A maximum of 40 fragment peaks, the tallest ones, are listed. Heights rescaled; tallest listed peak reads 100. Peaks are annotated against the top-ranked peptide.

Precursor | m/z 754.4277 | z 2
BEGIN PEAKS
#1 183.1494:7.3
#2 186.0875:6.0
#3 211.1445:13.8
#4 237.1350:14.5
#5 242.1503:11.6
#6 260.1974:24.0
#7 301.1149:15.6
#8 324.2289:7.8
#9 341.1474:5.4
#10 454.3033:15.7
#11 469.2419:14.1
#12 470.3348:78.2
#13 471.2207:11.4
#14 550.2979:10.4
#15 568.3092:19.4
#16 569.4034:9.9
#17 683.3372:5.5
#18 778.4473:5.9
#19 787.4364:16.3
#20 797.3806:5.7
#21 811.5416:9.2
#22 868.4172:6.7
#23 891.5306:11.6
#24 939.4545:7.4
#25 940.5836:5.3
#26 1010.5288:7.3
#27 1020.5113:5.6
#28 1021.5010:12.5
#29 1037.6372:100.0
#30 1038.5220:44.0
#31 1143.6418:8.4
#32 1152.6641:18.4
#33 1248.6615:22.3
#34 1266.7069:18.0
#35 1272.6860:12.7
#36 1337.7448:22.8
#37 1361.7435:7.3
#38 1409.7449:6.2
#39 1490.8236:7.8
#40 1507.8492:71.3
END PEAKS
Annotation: y2 at 260.1974 | y4 at 470.3348 | y5 at 569.4034 | y7 at 811.5416 | y8 at 940.5836 | y9 at 1037.6372 | y10 at 1152.6641 | y11 at 1266.7069 | y12 at 1337.7448 | b3 at 242.1503 | b5 at 471.2207 | b9 at 939.4545 | b10 at 1038.5220 | b12 at 1248.6615 | b13 at 1361.7435 | b10-H2O at 1020.5113 | b10-NH3 at 1021.5010 | a10 at 1010.5288 | precursor at 1507.8492 | int(PL-CO) at 183.1494 | int(AN) at 186.0875 | int(PL) at 211.1445 | int(AND) at 301.1149 | int(PLI) at 324.2289 | int(PEN) at 341.1474 | int(PENK) at 469.2419 | int(PENKV) at 568.3092
Sequence: GLANDPENKVPLIK - firm, 99%
Precursor error: +0.2 ppm
Matched intensity: 82%
Bonds covered: 10 of 13
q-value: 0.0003
Protein: Small ribosomal subunit protein eS12 (RPS12, P48589)
Organism: Saccharomyces cerevisiae
Neutral mass: 1506.841 Da

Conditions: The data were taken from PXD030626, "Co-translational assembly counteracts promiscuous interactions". Sample source (organism): Saccharomyces cerevisiae. Sample conditions: material: affinity pull-down eluate. The digesting enzyme was trypsin. Acquisition instrument: Orbitrap Fusion Lumos. Peaks come from MaxQuant's processed lists, in which most multiply charged fragments are given as 1+.